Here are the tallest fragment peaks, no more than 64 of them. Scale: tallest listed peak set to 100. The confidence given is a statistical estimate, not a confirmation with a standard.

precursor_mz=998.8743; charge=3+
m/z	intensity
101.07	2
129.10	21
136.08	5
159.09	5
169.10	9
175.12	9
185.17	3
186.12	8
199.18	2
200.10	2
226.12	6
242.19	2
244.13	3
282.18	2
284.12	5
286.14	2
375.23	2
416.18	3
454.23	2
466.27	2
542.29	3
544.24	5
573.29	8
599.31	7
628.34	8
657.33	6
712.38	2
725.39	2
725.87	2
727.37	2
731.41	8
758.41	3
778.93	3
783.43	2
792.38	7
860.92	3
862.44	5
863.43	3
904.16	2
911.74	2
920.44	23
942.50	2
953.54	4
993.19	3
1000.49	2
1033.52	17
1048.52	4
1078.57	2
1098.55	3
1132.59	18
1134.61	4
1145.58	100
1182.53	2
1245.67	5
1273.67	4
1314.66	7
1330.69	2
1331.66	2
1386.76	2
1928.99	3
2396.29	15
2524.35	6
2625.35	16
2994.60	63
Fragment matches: 175.12 -> y(1) +R, 375.23 -> y(3) +SL, 731.41 -> y(7), 862.44 -> y(8) +M, 1048.52 -> y(9) +W, 1145.58 -> y(10) +P, 573.29 -> y(10)++, 1273.67 -> y(11) +K, 1386.76 -> y(12) +I, 778.93 -> y(14)++ +GI, 1928.99 -> y(17) +EQD, 1134.61 -> y(20)++ +LLL, 2396.29 -> y(22) +GA, 2524.35 -> y(23) +Q, 286.14 -> b(3) +GID, 599.31 -> b(5) +K(cam)Q, 727.37 -> b(7) +GA, 953.54 -> b(9) +LL, 1132.59 -> b(20)++, 628.34 -> y(11)-H2O++, 454.23 -> b(4)-NH3, 993.19 -> p-NH3+++, 2994.60 -> p, 242.19 -> internal-IK, 542.29 -> internal-IDK(cam)Q, 101.07 -> Imm-Q, 159.09 -> Imm-W
Potential peptides:
#1 GIDK(cam)QGALLLEQDGIIKPWMGGEISLR (fair)

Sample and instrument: The specimen is from Trypanosoma brucei. The sample: material: cells; time: bloodstream form. The peptides come from proteins digested with trypsin. These spectra were measured on Q Exactive. The software merged each recognised isotope cluster into one peak at charge 1.